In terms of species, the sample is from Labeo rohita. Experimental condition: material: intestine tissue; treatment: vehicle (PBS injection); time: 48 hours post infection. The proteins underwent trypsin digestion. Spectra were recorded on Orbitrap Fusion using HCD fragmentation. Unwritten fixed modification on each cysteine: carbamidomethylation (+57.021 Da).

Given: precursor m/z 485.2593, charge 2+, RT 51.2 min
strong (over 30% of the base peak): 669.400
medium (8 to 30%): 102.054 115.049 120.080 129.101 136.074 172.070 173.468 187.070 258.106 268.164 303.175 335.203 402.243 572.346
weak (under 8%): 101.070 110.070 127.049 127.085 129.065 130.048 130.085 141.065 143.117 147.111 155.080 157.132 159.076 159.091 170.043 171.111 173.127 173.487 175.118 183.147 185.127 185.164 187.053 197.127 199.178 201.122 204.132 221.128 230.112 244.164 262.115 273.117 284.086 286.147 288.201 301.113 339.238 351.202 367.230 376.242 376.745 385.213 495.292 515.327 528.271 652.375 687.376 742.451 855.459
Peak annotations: int(GA-CO) 101.070 | immonium E 102.054 | b1 115.049 | int(PG-CO) 127.085 | int(GA) 129.065 | int(GL-CO) 143.117 | int(PG) 155.080 | int(GE-CO) 159.076 | int(GL) 171.111 | b2 172.070 | y1 175.118 | int(GE) 187.070 | int(PGL) 268.164 | a3 273.117 | y3-NH3 286.147 | b3 301.113 | y3 303.175 | y7 2+ 335.203 | int(PGLV) 367.230 | y4-NH3 385.213 | y4 402.243 | int(PGLVGA) 495.292 | y5 515.327 | y6 572.346 | y7-NH3 652.375 | y7 669.400 | y9 855.459
ID: [Carbamyl]-AGEPGLVGAR [85%]
Modifications: carbamylation on the N-terminus | Chemical formula: C40H68N14O14 | Precursor error: +0.1 ppm | Intensity explained: 68% | Bond coverage: 8 of 9 | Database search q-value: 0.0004 | Order taken from the database: G8-A9